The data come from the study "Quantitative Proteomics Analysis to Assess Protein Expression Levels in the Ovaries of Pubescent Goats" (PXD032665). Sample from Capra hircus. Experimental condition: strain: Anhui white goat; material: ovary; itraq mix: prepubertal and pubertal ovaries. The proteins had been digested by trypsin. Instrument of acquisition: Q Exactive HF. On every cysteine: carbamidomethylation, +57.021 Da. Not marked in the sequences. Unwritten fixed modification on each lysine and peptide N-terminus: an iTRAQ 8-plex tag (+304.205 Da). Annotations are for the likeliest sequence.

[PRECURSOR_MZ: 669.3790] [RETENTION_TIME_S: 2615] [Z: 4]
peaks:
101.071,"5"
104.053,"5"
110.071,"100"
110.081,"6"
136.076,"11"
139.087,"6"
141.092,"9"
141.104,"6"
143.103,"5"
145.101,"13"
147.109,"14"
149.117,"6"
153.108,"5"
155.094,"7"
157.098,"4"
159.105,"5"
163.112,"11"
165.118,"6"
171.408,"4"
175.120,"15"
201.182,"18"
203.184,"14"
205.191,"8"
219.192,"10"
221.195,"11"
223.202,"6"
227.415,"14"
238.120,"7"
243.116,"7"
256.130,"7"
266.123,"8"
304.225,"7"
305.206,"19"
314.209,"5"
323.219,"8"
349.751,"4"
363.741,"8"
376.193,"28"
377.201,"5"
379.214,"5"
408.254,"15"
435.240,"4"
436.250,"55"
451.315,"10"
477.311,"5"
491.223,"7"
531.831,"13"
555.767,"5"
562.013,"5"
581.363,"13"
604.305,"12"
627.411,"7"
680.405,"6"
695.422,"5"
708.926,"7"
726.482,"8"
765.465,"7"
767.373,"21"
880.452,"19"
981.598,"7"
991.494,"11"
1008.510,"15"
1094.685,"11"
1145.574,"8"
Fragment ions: y1 175.120 | y3 376.193 | y4 491.223 | y5 604.305 | y6 767.373 | y7 880.452 | y8 1008.510 | y9 1145.574 | b1 436.250 | b4²⁺ 531.831 | b5²⁺ 581.363 | b8²⁺ 708.926 | b9²⁺ 765.465 | y8-NH3 991.494 | a1 408.254 | internal PSA-H2O 238.120 | internal PSA 256.130 | internal HQ 266.123 | internal PPK 627.411 | internal PPKV 726.482 | imm. Q 101.071 | imm. M 104.053 | imm. H 110.071 | imm. Y 136.076
Best match: MPPKVPSAIHQLYLDSNR (0.99)
PTMs: only the fixed ones
Calculated mass: 2673.4886 Da
Bonds covered: 12 of 17
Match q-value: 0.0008
Protein match: Proline and arginine rich end leucine rich repeat protein (PRELP, A0A8C2R371)
Residues: 277-294
Species: Capra hircus
Neutral mass: 2673.487 Da
Order not shown by the fragments: P2-K4, P6-A8, S16-N17